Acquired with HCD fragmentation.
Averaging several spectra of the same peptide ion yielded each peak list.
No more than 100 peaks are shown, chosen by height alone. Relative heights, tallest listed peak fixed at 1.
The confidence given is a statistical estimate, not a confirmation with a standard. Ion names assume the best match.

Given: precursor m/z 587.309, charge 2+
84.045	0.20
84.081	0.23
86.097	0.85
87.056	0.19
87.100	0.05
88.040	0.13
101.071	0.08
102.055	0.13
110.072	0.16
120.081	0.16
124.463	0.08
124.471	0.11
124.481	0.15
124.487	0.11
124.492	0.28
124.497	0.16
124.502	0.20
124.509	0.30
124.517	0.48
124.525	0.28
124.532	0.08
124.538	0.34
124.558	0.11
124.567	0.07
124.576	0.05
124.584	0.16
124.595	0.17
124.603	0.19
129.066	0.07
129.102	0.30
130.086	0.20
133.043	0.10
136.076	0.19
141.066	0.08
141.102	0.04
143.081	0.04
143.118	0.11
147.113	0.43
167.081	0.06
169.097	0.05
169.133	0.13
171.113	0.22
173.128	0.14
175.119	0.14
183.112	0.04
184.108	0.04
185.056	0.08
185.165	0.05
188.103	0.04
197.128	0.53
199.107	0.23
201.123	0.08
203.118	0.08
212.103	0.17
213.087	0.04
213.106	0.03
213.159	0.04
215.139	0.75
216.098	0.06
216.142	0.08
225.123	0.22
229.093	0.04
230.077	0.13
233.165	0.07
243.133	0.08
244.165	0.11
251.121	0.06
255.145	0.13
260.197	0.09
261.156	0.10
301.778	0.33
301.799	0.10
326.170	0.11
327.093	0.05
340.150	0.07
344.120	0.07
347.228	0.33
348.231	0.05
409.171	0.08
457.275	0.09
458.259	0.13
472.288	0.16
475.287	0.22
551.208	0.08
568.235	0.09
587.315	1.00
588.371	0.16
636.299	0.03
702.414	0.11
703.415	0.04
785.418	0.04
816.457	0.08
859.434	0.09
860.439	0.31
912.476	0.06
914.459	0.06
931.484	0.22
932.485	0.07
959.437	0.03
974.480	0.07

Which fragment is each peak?
84.045 imm(E-H2O); 84.081 imm(K-NH3); 86.097 imm(L/I); 87.056 imm(N); 87.100 imm(L/I) isotope; 88.040 imm(D); 101.071 imm(Q); 102.055 a(1); 129.102 y(1)-H2O; 130.086 y(1)-NH3; 147.113 y(1); 215.139 a(2); 216.142 a(2) isotope; 225.123 b(2)-H2O; 243.133 b(2); 260.197 y(2); 340.150 b(3)-H2O; 344.120 int(DNN); 347.228 y(3); 348.231 y(3) isotope; 457.275 y(4)-H2O; 458.259 y(4)-NH3; 475.287 y(4); 568.235 b(5)-H2O; 587.315 precursor 2+; 702.414 y(6); 703.415 y(6) isotope; 816.457 y(7); 914.459 y(8)-NH3; 931.484 y(8); 932.485 y(8) isotope

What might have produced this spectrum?
ELDNNIQSLK (99%)

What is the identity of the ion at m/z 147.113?
m/z 147.113 is due to y(1), that is, the last residue (K), charge 1+.

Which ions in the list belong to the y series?
y1, y2, y3, y4, y6, y7 and y8.

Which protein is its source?
PKHD-type hydroxylase YbiX (ybiX, P75779), residues 190 to 199.

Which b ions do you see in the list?
b2.